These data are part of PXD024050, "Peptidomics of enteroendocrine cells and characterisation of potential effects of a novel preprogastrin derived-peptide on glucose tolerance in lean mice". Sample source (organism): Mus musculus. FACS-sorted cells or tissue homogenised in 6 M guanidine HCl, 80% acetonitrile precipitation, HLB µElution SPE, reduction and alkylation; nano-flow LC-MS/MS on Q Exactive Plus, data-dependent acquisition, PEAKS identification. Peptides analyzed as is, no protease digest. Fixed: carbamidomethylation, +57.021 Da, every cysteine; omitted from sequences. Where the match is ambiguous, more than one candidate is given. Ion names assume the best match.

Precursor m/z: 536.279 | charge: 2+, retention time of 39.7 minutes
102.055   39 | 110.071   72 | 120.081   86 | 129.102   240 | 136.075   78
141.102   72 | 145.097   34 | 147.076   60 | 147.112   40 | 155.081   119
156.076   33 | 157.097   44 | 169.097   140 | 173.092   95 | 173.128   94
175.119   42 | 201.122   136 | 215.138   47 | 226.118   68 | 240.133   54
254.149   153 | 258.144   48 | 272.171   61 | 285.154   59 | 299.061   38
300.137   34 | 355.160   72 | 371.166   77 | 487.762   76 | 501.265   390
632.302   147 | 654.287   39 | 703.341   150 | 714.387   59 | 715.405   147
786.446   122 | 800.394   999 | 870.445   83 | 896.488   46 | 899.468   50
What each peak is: y1 (147.112); y4 (501.265); y5 (632.302); y6 (703.341); y7 (800.394); y8 (899.468); b2 (173.092); y1-18 (129.102); y2-18 (258.144); b2-18 (155.081); b3-18 (254.149); a2 (145.097); int. PA-28 (141.102); int. PA (169.097); int. TV-28 (173.128); int. TV (201.122); int. PQ (226.118); int. PAM (300.137); int. PQE (355.160); int. PAMPQE (654.287); imm(E) (102.055)
Candidates: {"ATVPAMPQEK": "high, 99%"}
Modifications: none
Chemical formula: C46H78N12O15S
Intensity explained: 71%
Backbone bonds with an ion: 6 of 9
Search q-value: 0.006
Source protein: Ribosome-binding protein 1 (Rrbp1, Q99PL5)
Protein positions: 122-131
Organism: Mus musculus
Residues whose order the peaks leave open: A1-T2, P7-E9